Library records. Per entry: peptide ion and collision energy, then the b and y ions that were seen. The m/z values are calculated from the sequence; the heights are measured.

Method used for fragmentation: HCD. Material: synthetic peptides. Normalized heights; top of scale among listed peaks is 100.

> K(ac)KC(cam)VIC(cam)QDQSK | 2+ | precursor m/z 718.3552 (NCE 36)
147.113 : 11.0 [y_1]
234.145 : 38.0 [y_2]
299.208 : 85.0 [b_2]
362.203 : 26.0 [y_3]
459.238 : 58.0 [b_3]
477.230 : 33.0 [y_4]
558.307 : 30.0 [b_4]
605.289 : 14.0 [y_5]
633.302 : 22.0 [y_10(2+)]
671.391 : 13.0 [b_5]
765.320 : 92.0 [y_6]
878.404 : 65.0 [y_7]
977.472 : 47.0 [y_8]
1137.503 : 100.0 [y_9]
1265.598 : 9.0 [y_10]

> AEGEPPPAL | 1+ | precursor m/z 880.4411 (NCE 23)
300.192 : 1.0 [y_3]
397.245 : 7.0 [y_4]
484.204 : 2.0 [b_5]
494.297 : 100.0 [y_5]
581.257 : 3.0 [b_6]
749.346 : 4.0 [b_8]

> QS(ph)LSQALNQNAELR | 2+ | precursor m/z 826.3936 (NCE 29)
175.119 : 15.0 [y_1]
288.203 : 19.0 [y_2]
296.064 : 8.0 [b_2]
409.148 : 6.0 [b_3]
417.246 : 19.0 [y_3]
488.283 : 18.0 [y_4]
496.180 : 5.0 [b_4]
578.807 : 3.0 [y_10(2+)]
602.326 : 23.0 [y_5]
622.323 : 9.0 [y_11(2+)]
730.384 : 28.0 [y_6]
844.427 : 100.0 [y_7]
957.511 : 70.0 [y_8]
1028.548 : 75.0 [y_9]
1156.607 : 21.0 [y_10]
1243.639 : 32.0 [y_11]
1356.723 : 5.0 [y_12]

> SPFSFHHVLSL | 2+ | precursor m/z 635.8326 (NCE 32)
110.071 : 25.0 [imm. H]
132.102 : 20.0 [y_1]
185.092 : 68.0 [b_2]
219.134 : 79.0 [y_2]
332.160 : 27.0 [b_3]
332.218 : 14.0 [y_3]
419.193 : 11.0 [b_4]
420.693 : 100.0 [b_7(2+)]
470.227 : 86.0 [b_8(2+)]
526.769 : 62.0 [b_9(2+)]
543.790 : 8.0 [y_9(2+)]
566.261 : 3.0 [b_5]
568.345 : 26.0 [y_5]
570.285 : 29.0 [b_10(2+)]
592.317 : 34.0 [y_10(2+)]
703.320 : 34.0 [b_6]
705.404 : 22.0 [y_6]
840.379 : 84.0 [b_7]
852.473 : 14.0 [y_7]
1052.531 : 23.0 [b_9]
1086.573 : 35.0 [y_9]
1139.563 : 3.0 [b_10]
1183.626 : 3.0 [y_10]

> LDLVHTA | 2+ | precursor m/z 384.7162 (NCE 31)
191.103 : 13.8 [y_2]
229.118 : 42.6 [b_2]
328.162 : 100.0 [y_3]
427.230 : 19.2 [y_4]
540.314 : 21.3 [y_5]
655.341 : 27.7 [y_6]